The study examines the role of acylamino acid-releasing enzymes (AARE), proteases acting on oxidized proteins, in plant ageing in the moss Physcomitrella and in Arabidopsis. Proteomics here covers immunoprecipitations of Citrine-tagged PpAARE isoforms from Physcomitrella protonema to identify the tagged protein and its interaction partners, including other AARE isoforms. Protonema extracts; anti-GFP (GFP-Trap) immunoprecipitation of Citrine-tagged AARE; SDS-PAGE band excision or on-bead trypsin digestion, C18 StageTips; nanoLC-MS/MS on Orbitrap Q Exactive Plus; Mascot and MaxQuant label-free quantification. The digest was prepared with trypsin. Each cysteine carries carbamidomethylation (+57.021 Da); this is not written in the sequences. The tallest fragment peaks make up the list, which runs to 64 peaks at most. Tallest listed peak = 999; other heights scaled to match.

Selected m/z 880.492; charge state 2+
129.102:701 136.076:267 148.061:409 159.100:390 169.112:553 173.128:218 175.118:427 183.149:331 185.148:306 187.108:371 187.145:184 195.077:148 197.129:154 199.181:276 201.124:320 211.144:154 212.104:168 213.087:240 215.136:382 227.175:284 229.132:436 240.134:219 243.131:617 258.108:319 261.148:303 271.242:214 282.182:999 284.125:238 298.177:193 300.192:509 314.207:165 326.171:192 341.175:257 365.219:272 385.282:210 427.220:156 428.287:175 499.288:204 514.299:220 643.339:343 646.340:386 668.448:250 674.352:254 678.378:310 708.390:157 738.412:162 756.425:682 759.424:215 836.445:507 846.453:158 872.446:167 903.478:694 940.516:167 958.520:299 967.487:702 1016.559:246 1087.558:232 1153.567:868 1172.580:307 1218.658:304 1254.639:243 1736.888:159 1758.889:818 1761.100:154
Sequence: VSLLETTIGSLKQELE
Confidence: 0.99
Mods: none
Backbone bonds with an ion: 11 of 15
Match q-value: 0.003
Termini: one end was not made by the enzyme
Fragment assignments: 148.06 = y1, 187.11 = b2, 243.13 = y2-H2O, 261.15 = y2, 282.18 = b3-H2O, 300.19 = b3, 314.21 = SLL internal, 499.29 = LKQE internal, 646.34 = y5, 674.35 = y12++, 759.42 = y6, 846.45 = y7, 903.48 = y8, 1016.56 = y9, 1218.66 = y11